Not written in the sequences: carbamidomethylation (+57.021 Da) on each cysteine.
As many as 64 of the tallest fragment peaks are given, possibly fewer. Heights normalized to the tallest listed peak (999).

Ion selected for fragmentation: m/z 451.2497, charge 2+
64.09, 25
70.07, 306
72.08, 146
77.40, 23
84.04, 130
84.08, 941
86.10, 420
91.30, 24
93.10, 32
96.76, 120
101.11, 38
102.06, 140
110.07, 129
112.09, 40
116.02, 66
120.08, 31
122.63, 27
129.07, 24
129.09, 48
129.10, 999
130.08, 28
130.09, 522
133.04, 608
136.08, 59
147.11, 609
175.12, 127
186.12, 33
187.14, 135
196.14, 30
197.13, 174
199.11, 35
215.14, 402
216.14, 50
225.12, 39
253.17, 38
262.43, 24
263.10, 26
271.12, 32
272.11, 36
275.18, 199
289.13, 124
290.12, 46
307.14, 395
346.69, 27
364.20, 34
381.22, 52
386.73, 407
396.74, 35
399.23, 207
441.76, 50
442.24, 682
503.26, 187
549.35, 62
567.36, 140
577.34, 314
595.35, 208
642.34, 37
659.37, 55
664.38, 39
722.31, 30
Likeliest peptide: EIRPVCK
Confidence: 99%
Mods: only the fixed ones
Intensity explained: 83%
Observed mass: 900.485 Da
Residues whose order the peaks leave open: P4-V5
Identified fragments:
64.09, 25 <unknown>
70.07, 306 <immonium P>
72.08, 146 <immonium V>
77.40, 23 <unknown>
84.04, 130 <immonium E-H2O>
84.08, 941 <immonium K-NH3>
86.10, 420 <immonium L/I>
91.30, 24 <unknown>
93.10, 32 <unknown>
96.76, 120 <unknown>
101.11, 38 <immonium K>
102.06, 140 <a1+>
110.07, 129 <unknown>
112.09, 40 <immonium R-NH3>
116.02, 66 <unknown>
120.08, 31 <unknown>
122.63, 27 <unknown>
129.07, 24 <unknown>
129.09, 48 <unknown>
129.10, 999 <y1-H2O+>
130.08, 28 <unknown>
130.09, 522 <y1-NH3+>
133.04, 608 <immonium C(cam)>
136.08, 59 <unknown>
147.11, 609 <y1+>
175.12, 127 <unknown>
186.12, 33 <unknown>
187.14, 135 <unknown>
196.14, 30 <unknown>
197.13, 174 <PV internal>
199.11, 35 <unknown>
215.14, 402 <a2+>
216.14, 50 <unknown>
225.12, 39 <b2-H2O+>
253.17, 38 <unknown>
262.43, 24 <unknown>
263.10, 26 <unknown>
271.12, 32 <unknown>
272.11, 36 <unknown>
275.18, 199 <unknown>
289.13, 124 <y2-H2O+>
290.12, 46 <y2-NH3+>
307.14, 395 <y2+>
346.69, 27 <unknown>
364.20, 34 <unknown>
381.22, 52 <b3-H2O+>
386.73, 407 <y6++>
396.74, 35 <unknown>
399.23, 207 <b3+>
441.76, 50 <unknown>
442.24, 682 <prec-H2O++>
503.26, 187 <y4+>
549.35, 62 <unknown>
567.36, 140 <a5+>
577.34, 314 <b5-H2O+>
595.35, 208 <b5+>
642.34, 37 <y5-NH3+>
659.37, 55 <y5+>
664.38, 39 <unknown>
722.31, 30 <unknown>

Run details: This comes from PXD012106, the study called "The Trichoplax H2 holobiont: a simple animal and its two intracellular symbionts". Sample source (organism): Trichoplax sp. H2. Sample conditions: material: whole animals. The sample was digested using trypsin. Fragmentation was carried out by HCD, with Q Exactive as the instrument.